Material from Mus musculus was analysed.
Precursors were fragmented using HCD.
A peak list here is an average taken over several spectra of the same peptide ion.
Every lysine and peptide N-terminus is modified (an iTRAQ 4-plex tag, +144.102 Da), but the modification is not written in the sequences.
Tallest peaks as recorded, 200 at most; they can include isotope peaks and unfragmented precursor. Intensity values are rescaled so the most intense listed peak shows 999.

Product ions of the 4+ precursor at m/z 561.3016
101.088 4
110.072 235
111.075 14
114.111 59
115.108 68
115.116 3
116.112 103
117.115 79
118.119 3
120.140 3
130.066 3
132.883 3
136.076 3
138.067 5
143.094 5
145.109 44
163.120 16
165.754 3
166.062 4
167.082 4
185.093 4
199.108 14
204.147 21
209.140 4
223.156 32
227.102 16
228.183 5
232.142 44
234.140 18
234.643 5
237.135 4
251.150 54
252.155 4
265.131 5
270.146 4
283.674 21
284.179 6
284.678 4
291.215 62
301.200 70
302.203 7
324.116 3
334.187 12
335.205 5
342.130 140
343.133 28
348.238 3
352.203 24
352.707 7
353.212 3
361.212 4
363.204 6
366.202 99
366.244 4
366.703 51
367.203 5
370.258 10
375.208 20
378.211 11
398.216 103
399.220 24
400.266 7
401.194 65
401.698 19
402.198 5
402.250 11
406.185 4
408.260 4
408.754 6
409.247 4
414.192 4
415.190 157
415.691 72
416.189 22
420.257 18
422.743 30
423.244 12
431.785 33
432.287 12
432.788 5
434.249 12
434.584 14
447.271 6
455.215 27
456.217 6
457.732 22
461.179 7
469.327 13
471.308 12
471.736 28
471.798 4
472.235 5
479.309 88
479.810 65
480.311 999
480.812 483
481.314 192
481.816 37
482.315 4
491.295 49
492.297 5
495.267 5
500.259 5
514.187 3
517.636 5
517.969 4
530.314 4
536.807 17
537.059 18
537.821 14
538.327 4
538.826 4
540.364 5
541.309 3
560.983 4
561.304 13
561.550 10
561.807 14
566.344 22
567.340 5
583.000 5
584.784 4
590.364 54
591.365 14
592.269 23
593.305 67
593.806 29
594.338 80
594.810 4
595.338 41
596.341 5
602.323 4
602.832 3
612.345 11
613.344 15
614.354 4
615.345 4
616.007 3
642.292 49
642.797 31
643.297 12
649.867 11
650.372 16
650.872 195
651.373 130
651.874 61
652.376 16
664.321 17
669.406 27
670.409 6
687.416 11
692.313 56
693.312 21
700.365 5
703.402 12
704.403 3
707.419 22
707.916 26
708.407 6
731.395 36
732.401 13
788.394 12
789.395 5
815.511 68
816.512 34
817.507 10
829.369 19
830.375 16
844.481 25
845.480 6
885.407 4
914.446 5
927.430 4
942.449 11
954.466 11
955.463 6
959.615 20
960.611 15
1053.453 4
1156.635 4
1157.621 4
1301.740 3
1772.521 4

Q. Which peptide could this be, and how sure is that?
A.
1. SPS[+79.9663]PVHLPEDPKVAEK, 95%

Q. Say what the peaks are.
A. 110.072 -> imm H; 111.075 -> imm H isotope; 114.111 -> reporter ion; 115.108 -> reporter ion; 115.116 -> reporter ion; 116.112 -> reporter ion; 117.115 -> reporter ion; 118.119 -> reporter ion isotope; 145.109 -> whole tag; 199.108 -> int. PE-CO; 204.147 -> a1+; 209.140 -> int. VH-CO; 223.156 -> int. HL-CO; 227.102 -> int. PE; 232.142 -> b1+; 237.135 -> int. VH; 251.150 -> int. HL; 252.155 -> int. HL isotope; 291.215 -> y1+; 301.200 -> a2+; 302.203 -> a2+ isotope; 324.116 -> int. PED-H2O; 334.187 -> int. PVH; 342.130 -> int. PED; 343.133 -> int. PED isotope; 366.202 -> b6-H3PO4++; 366.703 -> b6-H3PO4++ isotope; 367.203 -> b6-H3PO4++ 2nd isotope; 370.258 -> int. PK; 398.216 -> b3-H3PO4+; 399.220 -> b3-H3PO4+ isotope; 402.250 -> y2-H2O+; 406.185 -> b6-H2O++; 415.190 -> b6++; 415.691 -> b6++ isotope; 416.189 -> b6++ 2nd isotope; 420.257 -> y2+; 422.743 -> b7-H3PO4++; 423.244 -> b7-H3PO4++ isotope; 431.785 -> y5++; 432.287 -> y5++ isotope; 432.788 -> y5++ 2nd isotope; 434.249 -> y9+++; 434.584 -> y9+++ isotope; 447.271 -> int. PVHL; 455.215 -> int. LPED; 456.217 -> int. LPED isotope; 461.179 -> int. PS[+79.9663]PV; 469.327 -> int. PKV; 471.308 -> y6-H2O++; 471.736 -> b7++; 471.798 -> y6-NH3++; 472.235 -> b7++ isotope; 480.311 -> y6++; 480.812 -> y6++ isotope; 481.314 -> y6++ 2nd isotope; 481.816 -> y6++ 3rd isotope; 491.295 -> y3+; 492.297 -> y3+ isotope; 495.267 -> b4-H3PO4+; 517.636 -> y11+++; 517.969 -> y11+++ isotope; 536.807 -> p-H3PO4++++; 537.059 -> p-H3PO4++++ isotope; 537.821 -> y7++; 538.327 -> y7++ isotope; 538.826 -> y7++ 2nd isotope; 540.364 -> int. PKVA; 561.304 -> p++++; 561.550 -> p++++ isotope; 561.807 -> p++++ 2nd isotope; 583.000 -> y13+++; 584.784 -> b9++; 590.364 -> y4+; 591.365 -> y4+ isotope; 593.305 -> b10-H3PO4++; 593.806 -> b10-H3PO4++ isotope; 594.338 -> b5-H3PO4+; 595.338 -> b5-H3PO4+ isotope; 596.341 -> b5-H3PO4+ 2nd isotope; 642.292 -> b10++; 642.797 -> b10++ isotope; 643.297 -> b10++ 2nd isotope; 650.872 -> y9++; 651.373 -> y9++ isotope; 651.874 -> y9++ 2nd isotope; 652.376 -> y9++ 3rd isotope; 664.321 -> a5+; 669.406 -> int. PKVAE; 670.409 -> int. PKVAE isotope; 692.313 -> b5+; 693.312 -> b5+ isotope; 707.419 -> y10++; 707.916 -> y10++ isotope; 708.407 -> y10++ 2nd isotope; 731.395 -> b6-H3PO4+; 732.401 -> b6-H3PO4+ isotope; 829.369 -> b6+; 830.375 -> b6+ isotope; 844.481 -> b7-H3PO4+; 845.480 -> b7-H3PO4+ isotope; 942.449 -> b7+; 959.615 -> y6+; 960.611 -> y6+ isotope